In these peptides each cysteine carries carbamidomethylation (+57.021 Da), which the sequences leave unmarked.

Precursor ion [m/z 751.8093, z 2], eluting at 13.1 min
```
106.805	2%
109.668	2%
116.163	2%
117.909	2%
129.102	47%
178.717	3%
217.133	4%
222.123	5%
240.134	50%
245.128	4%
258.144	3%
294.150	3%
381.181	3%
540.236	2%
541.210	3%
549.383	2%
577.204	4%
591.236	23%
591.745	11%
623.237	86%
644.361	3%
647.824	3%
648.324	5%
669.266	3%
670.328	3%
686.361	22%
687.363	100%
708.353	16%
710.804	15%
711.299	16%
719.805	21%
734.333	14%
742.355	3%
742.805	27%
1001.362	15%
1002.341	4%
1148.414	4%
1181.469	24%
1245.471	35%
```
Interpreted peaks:
y_2 +M(ox)K 294.150
y_3 +S 381.181
y_4 +C 541.210
y_5 +Q 669.266
y_8 +GCD 1001.362
y_9 +F 1148.414
y_10 +P 1245.471
y_10^2+ 623.237
b_2 +EK 258.144
y_1-H2O 129.102
y_10-CH4SO 1181.469
y_10-CH4SO^2+ 591.236
b_2-H2O 240.134
precursor-CH4SO^2+ 719.805
precursor-H2O^2+ 742.805
internal-PFGCD 577.204
Best hit: EKPFGCDQCSM(ox)K
Confidence: 0.99
PTMs: oxidation on M11
Molecular formula: C60H95N17O22S3
Monoisotopic mass: 1501.6000 Da
Precursor error: +2.7 ppm
Bonds covered: 7 of 11
From protein: Zinc finger protein 281 (ZNF281, Q9Y2X9)
Residues whose order the peaks leave open: E1-K2, G5-D7, M11-K12

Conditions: Derived from Homo sapiens. Conditions of this sample: strain: U2OS; treatment: hydroxyurea; time: 2 h; extract: His10-SUMO-2 conjugate purification (denaturing). The digest was prepared with trypsin. Acquired with HCD fragmentation.